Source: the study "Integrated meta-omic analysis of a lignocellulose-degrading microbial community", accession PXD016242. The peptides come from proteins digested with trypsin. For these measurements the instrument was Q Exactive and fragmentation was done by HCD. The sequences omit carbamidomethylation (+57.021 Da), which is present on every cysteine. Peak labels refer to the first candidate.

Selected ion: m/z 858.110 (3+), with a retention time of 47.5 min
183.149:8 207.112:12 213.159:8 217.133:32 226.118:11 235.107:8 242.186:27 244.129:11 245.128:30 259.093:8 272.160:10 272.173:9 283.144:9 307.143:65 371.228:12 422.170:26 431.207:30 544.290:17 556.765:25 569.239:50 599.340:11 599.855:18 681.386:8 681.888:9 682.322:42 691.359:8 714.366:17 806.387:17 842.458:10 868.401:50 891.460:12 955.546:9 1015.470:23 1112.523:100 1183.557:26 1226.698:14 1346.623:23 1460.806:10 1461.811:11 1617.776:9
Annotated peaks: 307.143 = y2 +CK, 422.170 = y3 +D, 569.239 = y4 +F, 682.322 = y5 +L, 868.401 = y6 +W, 1015.470 = y7 +F, 1112.523 = y8 +P, 556.765 = y8^2, 1183.557 = y9 +A, 1346.623 = y10 +Y, 1617.776 = y13 +TGI, 242.186 = b2 +LK, 371.228 = b3 +E, 599.340 = b5 +EV, 714.366 = b6 +D, 842.458 = b7 +K, 955.546 = b8 +I, 1226.698 = b11 +TGI, 1460.806 = b13 +YA, 207.112 = int. YA-CO, 217.133 = int. PF-CO, 235.107 = int. YA, 244.129 = int. DK, 245.128 = int. PF, 259.093 = int. EE, 272.160 = int. ITG, 431.207 = int. PFW, 544.290 = int. PFWL, 691.359 = int. PFWLF, 806.387 = int. PFWLFD, 1461.811 = b13+i
Ranked matches:
#1 LKEEVDKITGIYAPFWLFDCK | very strong, 99%
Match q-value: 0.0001
Protein match: DNA helicase PriA (Cthe_0400, A3DCF9)
Location: 130-150
Organism: Acetivibrio thermocellus
Residues whose order the peaks leave open: L1-K2, E4-V5, T9-I11, C20-K21